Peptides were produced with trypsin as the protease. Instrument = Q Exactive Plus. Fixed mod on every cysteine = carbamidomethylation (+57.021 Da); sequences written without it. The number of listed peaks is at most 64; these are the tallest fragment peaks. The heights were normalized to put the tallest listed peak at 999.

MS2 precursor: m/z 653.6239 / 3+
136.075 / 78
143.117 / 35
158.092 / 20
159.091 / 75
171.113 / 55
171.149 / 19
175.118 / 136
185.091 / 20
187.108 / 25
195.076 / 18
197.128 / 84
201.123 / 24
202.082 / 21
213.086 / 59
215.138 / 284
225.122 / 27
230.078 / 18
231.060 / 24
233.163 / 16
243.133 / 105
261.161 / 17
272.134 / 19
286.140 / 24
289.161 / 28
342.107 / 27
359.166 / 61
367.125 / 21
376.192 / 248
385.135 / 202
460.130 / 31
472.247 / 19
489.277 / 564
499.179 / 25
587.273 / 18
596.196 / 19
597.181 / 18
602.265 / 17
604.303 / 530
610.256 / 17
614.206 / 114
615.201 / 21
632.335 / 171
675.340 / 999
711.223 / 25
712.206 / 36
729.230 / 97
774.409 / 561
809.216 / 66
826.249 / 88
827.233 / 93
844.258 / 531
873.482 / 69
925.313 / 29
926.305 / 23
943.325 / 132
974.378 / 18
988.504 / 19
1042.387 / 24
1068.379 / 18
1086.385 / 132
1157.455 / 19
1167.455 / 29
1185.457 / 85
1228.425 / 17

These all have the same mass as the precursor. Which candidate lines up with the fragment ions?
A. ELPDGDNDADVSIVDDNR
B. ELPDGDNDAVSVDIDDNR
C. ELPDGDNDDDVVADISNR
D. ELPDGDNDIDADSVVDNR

The peptide is ELPDGDNDDDVVADISNR (C).

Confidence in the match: 0.99
What each peak is: 175.118: y_1 | 289.161: y_2 | 376.192: y_3 | 489.277: y_4 | 604.303: y_5 | 675.340: y_6 | 774.409: y_7 | 873.482: y_8 | 988.504: y_9 | 243.133: b_2 | 1086.385: b_10 | 1185.457: b_11 | 158.092: y_1-NH3 | 272.134: y_2-NH3 | 359.166: y_3-NH3 | 472.247: y_4-NH3 | 587.273: y_5-NH3 | 225.122: b_2-H2O | 1068.379: b_10-H2O | 215.138: a_2 | 1157.455: a_11 | 143.117: internal-VA-CO | 171.113: internal-VA | 185.091: internal-PD-CO | 201.123: internal-IS | 202.082: internal-SN | 213.086: internal-PD | 230.078: internal-DN | 231.060: internal-DD | 286.140: internal-VAD | 385.135: internal-PDGD | 460.130: internal-DNDD | 499.179: internal-PDGDN | 614.206: internal-PDGDND